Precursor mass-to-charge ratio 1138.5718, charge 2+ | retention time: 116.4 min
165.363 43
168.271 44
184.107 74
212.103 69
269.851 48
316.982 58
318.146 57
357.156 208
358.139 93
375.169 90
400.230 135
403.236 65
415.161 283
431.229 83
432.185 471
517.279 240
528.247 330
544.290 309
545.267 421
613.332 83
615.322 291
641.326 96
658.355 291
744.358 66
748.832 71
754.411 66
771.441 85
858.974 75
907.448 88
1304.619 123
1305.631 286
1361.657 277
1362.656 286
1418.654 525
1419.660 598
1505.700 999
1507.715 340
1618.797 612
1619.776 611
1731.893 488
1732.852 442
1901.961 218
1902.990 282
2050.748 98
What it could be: {"NPYGIILSGGPNSVYEAGSPQR": "very strong"}
Modified residues: none
Calculated monoisotopic mass: 2275.1233 Da
Error: +2.5 ppm
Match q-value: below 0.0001
Protein: GMP synthase [glutamine-hydrolyzing] (guaA, Q6MLD2)
Species: Bdellovibrio bacteriovorus
Marked peaks:
165.363 43 n/a
168.271 44 n/a
184.107 74 a2
212.103 69 b2
269.851 48 n/a
316.982 58 n/a
318.146 57 PYG internal
357.156 208 b3-H2O
358.139 93 b3-NH3
375.169 90 b3
400.230 135 y3
403.236 65 n/a
415.161 283 b4-NH3
431.229 83 PYGI internal
432.185 471 b4
517.279 240 a5
528.247 330 b5-NH3
544.290 309 y5
545.267 421 b5
613.332 83 n/a
615.322 291 y6
641.326 96 b6-NH3
658.355 291 b6
744.358 66 y7
748.832 71 n/a
754.411 66 b7-NH3
771.441 85 b7
858.974 75 n/a
907.448 88 n/a
1304.619 123 y12
1305.631 286 n/a
1361.657 277 y13
1362.656 286 y13 iso1
1418.654 525 y14
1419.660 598 y14 iso1
1505.700 999 y15
1507.715 340 n/a
1618.797 612 y16
1619.776 611 n/a
1731.893 488 y17
1732.852 442 b17
1901.961 218 y19
1902.990 282 n/a
2050.748 98 n/a

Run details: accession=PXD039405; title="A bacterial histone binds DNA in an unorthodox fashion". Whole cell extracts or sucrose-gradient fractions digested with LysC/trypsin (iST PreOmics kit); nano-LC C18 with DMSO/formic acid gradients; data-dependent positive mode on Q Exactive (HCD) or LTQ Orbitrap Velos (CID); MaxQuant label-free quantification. For digestion, trypsin was used. Fragmentation used: HCD.